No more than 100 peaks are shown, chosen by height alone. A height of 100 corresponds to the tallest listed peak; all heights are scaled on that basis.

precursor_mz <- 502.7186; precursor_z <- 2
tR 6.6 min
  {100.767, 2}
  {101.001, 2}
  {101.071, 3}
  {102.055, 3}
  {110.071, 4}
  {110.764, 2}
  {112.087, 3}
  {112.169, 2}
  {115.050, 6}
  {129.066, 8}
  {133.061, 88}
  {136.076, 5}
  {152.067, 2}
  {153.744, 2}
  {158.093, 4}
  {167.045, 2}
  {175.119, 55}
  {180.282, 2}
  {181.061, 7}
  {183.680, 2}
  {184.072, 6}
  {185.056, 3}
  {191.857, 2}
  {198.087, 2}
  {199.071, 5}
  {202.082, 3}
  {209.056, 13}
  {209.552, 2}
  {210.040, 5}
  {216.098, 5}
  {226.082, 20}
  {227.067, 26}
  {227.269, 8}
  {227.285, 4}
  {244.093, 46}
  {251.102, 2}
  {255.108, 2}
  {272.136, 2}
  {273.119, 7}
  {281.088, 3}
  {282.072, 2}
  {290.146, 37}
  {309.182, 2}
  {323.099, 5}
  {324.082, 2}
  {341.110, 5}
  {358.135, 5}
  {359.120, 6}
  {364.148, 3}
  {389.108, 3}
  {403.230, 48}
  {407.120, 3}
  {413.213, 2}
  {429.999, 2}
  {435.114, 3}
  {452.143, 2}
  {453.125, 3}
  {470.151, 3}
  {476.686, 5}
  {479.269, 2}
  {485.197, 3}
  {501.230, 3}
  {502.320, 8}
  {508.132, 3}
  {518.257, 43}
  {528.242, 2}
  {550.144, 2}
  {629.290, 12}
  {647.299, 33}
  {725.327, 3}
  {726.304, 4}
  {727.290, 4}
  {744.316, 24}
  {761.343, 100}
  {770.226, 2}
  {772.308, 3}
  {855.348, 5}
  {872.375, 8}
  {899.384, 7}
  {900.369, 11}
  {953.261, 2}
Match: DQNEDIDR
ID confidence: very strong
Other candidates: -
Chemical formula: C38H61N13O19
Precursor mass error: +2.0 ppm
Bonds covered: 6 of 7
Ion assignments: y6 761.343, y1 175.119, y3 403.230, b2 244.093, y4 518.257, y2 290.146, y5 647.299, b2-NH3 227.067, y6-NH3 744.316, b2-H2O 226.082, y5-H2O 629.290, y7-NH3 872.375, y2-NH3 273.119, internal NED 359.120, a2 216.098, b3 358.135, b3-NH3 341.110, y1-NH3 158.093, Imm-Q 101.071, b4-NH3 470.151, Imm-E 102.055, Imm-R-NH3 112.087, y2-H2O 272.136

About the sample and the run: Proteins were subjected to digestion with trypsin. Fragmentation by HCD.